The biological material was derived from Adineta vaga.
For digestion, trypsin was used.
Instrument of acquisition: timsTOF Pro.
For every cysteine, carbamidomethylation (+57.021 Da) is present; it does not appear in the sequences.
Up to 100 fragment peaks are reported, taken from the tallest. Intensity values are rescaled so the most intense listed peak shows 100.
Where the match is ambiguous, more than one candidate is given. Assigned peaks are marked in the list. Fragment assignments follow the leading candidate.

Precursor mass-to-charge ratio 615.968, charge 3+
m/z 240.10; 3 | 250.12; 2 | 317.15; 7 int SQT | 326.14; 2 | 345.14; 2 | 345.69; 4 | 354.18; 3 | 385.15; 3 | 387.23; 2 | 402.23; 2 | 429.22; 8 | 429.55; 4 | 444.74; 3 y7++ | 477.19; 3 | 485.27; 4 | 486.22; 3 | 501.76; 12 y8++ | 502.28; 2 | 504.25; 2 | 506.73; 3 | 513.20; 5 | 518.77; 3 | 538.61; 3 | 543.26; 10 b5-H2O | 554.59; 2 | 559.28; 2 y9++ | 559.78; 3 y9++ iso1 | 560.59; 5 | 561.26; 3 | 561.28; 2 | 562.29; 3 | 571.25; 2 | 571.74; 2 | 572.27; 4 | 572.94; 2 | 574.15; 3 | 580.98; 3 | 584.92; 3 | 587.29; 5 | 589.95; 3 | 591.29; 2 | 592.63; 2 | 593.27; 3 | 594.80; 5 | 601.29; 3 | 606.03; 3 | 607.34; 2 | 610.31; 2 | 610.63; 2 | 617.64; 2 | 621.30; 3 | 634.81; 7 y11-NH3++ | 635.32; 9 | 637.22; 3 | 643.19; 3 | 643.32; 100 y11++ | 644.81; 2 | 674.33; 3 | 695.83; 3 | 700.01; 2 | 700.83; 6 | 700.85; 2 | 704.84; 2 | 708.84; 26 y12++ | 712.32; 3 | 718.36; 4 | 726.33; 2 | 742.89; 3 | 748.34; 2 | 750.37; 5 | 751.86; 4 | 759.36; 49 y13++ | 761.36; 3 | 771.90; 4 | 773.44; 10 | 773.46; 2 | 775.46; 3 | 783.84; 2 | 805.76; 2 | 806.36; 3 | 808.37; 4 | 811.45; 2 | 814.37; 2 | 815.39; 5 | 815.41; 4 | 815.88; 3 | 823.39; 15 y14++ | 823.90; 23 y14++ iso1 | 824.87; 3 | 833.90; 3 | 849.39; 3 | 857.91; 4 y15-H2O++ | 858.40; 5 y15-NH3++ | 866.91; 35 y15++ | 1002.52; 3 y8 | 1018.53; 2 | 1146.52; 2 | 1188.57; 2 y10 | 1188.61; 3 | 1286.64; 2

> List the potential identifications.
ISQTMPADNEMISRPR, very strong, 99%

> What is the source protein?
Ankyrin (EDS130_LOCUS17702, A0A814KT71, Adineta ricciae), residues 384 to 399.

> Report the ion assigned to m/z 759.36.
m/z 759.36 corresponds to y13++, i.e. the last 13 residues (TMPADNEMISRPR), charge 2+.